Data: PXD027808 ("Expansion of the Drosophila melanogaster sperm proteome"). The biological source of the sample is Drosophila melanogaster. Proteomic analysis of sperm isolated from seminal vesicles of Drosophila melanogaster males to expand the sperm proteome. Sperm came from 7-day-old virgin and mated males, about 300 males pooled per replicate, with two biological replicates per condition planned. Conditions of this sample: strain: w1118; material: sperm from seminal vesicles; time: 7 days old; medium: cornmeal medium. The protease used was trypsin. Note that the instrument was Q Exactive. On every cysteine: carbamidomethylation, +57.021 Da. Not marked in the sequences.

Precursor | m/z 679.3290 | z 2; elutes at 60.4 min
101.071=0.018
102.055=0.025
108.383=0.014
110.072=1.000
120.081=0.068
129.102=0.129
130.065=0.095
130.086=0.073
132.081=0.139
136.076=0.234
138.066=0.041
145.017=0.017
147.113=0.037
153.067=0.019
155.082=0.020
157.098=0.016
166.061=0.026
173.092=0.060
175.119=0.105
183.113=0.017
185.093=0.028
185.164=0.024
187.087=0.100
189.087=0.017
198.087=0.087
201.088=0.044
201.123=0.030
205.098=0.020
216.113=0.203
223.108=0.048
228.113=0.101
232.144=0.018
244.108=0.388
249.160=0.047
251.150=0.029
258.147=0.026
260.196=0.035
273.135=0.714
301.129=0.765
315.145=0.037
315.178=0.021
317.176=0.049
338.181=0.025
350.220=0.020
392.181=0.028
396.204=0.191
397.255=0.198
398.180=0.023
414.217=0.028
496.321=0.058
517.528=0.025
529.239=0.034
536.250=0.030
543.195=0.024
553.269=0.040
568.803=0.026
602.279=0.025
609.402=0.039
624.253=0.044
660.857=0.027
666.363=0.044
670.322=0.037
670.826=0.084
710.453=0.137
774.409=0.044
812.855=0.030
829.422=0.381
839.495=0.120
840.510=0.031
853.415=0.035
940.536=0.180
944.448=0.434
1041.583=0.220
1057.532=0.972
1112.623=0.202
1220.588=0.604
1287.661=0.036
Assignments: {"y1": 175.119, "y2": 338.181, "y4": 553.269, "y5": 666.363, "y6": 829.422, "y7": 944.448, "y8": 1057.532, "y9": 1220.588, "b2": 301.129, "b3": 414.217, "b4": 529.239, "y4-NH3": 536.250, "y9-NH3^2": 602.279, "b3-H2O": 396.204, "a2": 273.135, "prec-H2O^2": 670.322, "prec-NH3^2": 670.826, "internal YLD": 392.181, "imm(H)": 110.072, "imm(Y)": 136.076}
Interpretation: HYLDYINTYR - 99%
PTMs: none
Molecular formula: C63H88N16O18
Calculated mass: 1356.6463 Da
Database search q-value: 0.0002
Residues whose order the peaks leave open: N7-T8
Probably co-isolated: GWATTETIVHLK/2 at m/z 678.37, with y1 147.113, b2 244.108, y2 260.196, b3 315.145, y3 397.255, y6 710.453, y7 839.495